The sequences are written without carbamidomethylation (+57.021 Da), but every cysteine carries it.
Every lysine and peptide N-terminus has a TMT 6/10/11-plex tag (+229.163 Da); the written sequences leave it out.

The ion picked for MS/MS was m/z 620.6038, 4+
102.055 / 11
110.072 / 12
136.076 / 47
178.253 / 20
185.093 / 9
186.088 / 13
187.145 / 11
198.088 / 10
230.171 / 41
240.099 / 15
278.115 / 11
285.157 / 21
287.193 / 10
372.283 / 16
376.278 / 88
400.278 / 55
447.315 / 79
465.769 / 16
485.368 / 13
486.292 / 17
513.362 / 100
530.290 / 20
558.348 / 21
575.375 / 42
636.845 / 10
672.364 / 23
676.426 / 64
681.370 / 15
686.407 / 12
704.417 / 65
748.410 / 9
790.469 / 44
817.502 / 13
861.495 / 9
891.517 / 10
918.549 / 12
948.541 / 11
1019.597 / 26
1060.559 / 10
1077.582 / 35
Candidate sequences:
- GLIYNTGEVNAVTTIEQAK (99%)
Modifications: only the fixed ones
Precursor mass error: +5.1 ppm
Explained intensity: 81%
Backbone bonds with an ion: 15 of 18
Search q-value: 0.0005
Species: Desulfitobacterium hafniense
Measured neutral mass: 2478.386 Da
Cleavage: one end was not made by the enzyme
Order not fixed by the main ion series: V9-V12
Peak annotations: b(3) = 513.362; y(1) = 376.278; y(2) = 447.315; y(4) = 704.417; b(4) = 676.426; b(2) = 400.278; immonium Y = 136.076; b(5) = 790.469; y(3) = 575.375; tag ion = 230.171; b(8) = 1077.582; y(7) = 1019.597; internal VNA = 285.157; y(3)-NH3 = 558.348; a(2) = 372.283; internal NA = 186.088; y(5) = 817.502; a(3) = 485.368; y(4)-H2O = 686.407; y(6) = 918.549; internal YN = 278.115; immonium E = 102.055; b(7) = 948.541; b(6) = 891.517; b(8)-NH3 = 1060.559; b(1) = 287.193

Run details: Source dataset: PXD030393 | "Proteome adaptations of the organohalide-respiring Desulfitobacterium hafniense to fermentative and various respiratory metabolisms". The origin of the sample is Desulfitobacterium hafniense DCB-2. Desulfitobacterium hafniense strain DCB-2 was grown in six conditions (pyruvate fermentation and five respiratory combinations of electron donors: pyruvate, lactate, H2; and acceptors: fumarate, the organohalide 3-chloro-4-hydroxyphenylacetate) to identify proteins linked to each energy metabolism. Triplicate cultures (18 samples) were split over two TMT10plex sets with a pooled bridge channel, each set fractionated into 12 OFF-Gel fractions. The sample: strain: DCB-2; material: cells; extract: OFF-Gel peptide fraction; fraction: 02. The proteins were cleaved with trypsin. Instrument: Orbitrap Fusion Lumos; fragmentation: HCD.